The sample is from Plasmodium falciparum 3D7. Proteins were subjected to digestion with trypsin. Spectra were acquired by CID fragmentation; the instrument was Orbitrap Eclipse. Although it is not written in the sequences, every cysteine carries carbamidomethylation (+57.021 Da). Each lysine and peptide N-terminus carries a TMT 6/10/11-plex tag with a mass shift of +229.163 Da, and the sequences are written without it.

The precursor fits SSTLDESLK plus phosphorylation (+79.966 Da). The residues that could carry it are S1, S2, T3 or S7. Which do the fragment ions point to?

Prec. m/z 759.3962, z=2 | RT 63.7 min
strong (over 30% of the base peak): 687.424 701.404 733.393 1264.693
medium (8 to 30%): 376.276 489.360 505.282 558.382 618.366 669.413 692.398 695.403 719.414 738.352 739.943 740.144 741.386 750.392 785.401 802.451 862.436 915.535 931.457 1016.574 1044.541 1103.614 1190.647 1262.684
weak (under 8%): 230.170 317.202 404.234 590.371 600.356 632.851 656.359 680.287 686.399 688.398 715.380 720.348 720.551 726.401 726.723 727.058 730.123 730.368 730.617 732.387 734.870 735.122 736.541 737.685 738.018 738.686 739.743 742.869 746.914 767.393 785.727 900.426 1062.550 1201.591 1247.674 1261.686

SSTLDES(+79.97)LK, with S7 as the site. The ion evidence from b4 at 618.366, b5 at 733.393 and b6 at 862.436 matches a modified S7 and not a modification on T3. Ion evidence (b4 at 618.366, b5 at 733.393 and b6 at 862.436) fits S7, not S2. The fragment evidence, b4 at 618.366, b5 at 733.393 and b6 at 862.436, agrees with S7 but not with S1.

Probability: 99%
Matched peaks: y1 at 376.276, y2 at 489.360, y3 at 656.359, y4 at 785.401, y5 at 900.426, y8 at 1201.591, b1 at 317.202, b2 at 404.234, b3 at 505.282, b4 at 618.366, b5 at 733.393, b6 at 862.436, y3-H3PO4 at 558.382, y4-H3PO4 at 687.424, y4-H2O at 767.393, y5-H3PO4 at 802.451, y6-H3PO4 at 915.535, y7-H3PO4 at 1016.574, y8-H3PO4 at 1103.614, b4-H2O at 600.356, b5-H2O at 715.380, b7-H3PO4 at 931.457, b8-H3PO4 at 1044.541, a4 at 590.371, parent-H2O++ at 750.392, intact tag at 230.170